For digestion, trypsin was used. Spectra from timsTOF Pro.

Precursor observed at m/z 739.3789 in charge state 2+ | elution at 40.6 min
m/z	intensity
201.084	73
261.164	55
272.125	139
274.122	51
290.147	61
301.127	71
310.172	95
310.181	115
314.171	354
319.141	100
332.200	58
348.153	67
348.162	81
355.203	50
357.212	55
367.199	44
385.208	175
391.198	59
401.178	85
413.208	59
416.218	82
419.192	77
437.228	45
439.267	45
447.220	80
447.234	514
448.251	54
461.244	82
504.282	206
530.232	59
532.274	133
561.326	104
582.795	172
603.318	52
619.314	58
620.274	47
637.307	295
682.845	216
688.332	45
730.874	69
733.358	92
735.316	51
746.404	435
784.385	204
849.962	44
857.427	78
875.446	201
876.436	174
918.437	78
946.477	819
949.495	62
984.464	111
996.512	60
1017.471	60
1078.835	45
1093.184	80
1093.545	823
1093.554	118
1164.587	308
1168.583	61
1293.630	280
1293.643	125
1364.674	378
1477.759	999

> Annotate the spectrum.
- 310.172: y2+
- 447.234: y3+
- 746.404: y5+
- 875.446: y6+
- 946.477: y7+
- 1093.545: y8+
- 1164.587: y9+
- 582.795: y9++
- 1293.630: y10+
- 1364.674: y11+
- 682.845: y11++
- 314.171: b3+
- 385.208: b4+
- 532.274: b5+
- 603.318: b6+
- 918.437: b8+
- 1168.583: b10+
- 857.427: y6-H2O+
- 367.199: b4-H2O+
- 357.212: a4+
- 504.282: a5+
- 730.874: p-NH3++
- 1477.759: p+
- 272.125: internal-AEA
- 419.192: internal-AEAF
- 437.228: internal-WLH

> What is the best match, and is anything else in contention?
{"LAEAFAEWLHYK": "99%"}

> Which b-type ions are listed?
b3, b4, b5, b6, b8 and b10.

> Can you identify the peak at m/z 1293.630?
m/z 1293.630 is due to y10+, that is, the last 10 residues (EAFAEWLHYK), charge 1+.

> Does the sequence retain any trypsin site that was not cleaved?
No missed cleavages.